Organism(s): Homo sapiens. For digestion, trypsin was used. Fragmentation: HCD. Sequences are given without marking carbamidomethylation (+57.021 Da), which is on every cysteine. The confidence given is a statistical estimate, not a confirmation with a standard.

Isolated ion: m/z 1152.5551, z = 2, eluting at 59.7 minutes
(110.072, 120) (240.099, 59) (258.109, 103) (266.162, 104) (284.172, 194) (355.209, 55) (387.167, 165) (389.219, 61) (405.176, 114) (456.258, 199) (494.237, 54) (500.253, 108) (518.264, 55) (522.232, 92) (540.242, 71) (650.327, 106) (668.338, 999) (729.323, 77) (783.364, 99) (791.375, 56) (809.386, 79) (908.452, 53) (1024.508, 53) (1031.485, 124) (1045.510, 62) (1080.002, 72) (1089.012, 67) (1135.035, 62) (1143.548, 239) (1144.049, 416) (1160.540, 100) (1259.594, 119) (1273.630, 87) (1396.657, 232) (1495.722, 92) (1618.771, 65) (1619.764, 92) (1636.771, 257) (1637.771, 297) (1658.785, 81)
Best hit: EQFLQYVHDITFDPDTAHK
P(correct): 0.99
Molecular formula: C105H150N26O33 | Calculated mass: 2303.0859 Da | Error: +4.2 ppm | Cleavages seen: 14 of 18 | Organism: Homo sapiens | Precursor neutral mass: 2303.096 Da
Annotation: 284.172: y2, 355.209: y3, 456.258: y4, 668.338: y6, 783.364: y7, 1031.485: y9, 1259.594: y11, 1396.657: y12, 1495.722: y13, 1658.785: y14, 258.109: b2, 405.176: b3, 518.264: b4, 809.386: b6, 908.452: b7, 1045.510: b8, 1160.540: b9, 1273.630: b10, 1636.771: b13, 266.162: y2-18, 650.327: y6-18, 240.099: b2-18, 387.167: b3-18, 500.253: b4-18, 791.375: b6-18, 1618.771: b13-18, 1143.548: precursor-18^2, 1144.049: precursor-17^2, 389.219: int(QFL), 522.232: int(PDTAH), 110.072: imm H, 1619.764: b13-18 iso1, 1637.771: b13 iso1